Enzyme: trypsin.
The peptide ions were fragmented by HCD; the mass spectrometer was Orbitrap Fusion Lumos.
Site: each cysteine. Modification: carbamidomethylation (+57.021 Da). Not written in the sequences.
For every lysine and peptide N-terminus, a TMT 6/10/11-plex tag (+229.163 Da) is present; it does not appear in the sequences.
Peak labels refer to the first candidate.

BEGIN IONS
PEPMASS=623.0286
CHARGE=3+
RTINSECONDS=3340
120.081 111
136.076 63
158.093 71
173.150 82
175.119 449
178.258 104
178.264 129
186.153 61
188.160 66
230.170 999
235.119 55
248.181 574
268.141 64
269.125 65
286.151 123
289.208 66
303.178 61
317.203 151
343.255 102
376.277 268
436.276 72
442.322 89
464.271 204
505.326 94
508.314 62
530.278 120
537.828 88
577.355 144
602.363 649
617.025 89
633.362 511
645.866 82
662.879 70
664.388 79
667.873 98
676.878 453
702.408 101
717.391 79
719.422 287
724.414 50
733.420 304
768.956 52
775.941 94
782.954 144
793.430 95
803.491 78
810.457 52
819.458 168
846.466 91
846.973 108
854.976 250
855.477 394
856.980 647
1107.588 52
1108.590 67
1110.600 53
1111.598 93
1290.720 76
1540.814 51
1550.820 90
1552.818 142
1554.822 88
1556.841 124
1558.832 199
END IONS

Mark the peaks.
120.08 Imm-F, 158.09 y1-NH3, 175.12 y1, 230.17 whole tag, 286.15 y2-NH3, 289.21 a1, 303.18 y2, 317.20 b1, 436.28 a2, 464.27 b2, 537.83 y7++, 577.36 b3, 602.36 y5, 617.03 precursor-H2O+++, 633.36 b7++, 645.87 y9++, 664.39 b4, 667.87 b8-H2O++, 676.88 b8++, 702.41 y10++, 717.39 y6, 724.41 b9-H2O++, 733.42 b9++, 775.94 y11++, 782.95 b10++, 793.43 b5, 1290.72 y9

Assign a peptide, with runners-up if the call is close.
1) SFLSEKDSLVQR: confident

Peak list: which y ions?
y1, y2, y5, y6, y7, y9, y10 and y11.

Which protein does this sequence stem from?
Plectin (LOC113834516, A0A8C2MMF7), residues 2639 to 2650; number of other genes with the same peptide: 1.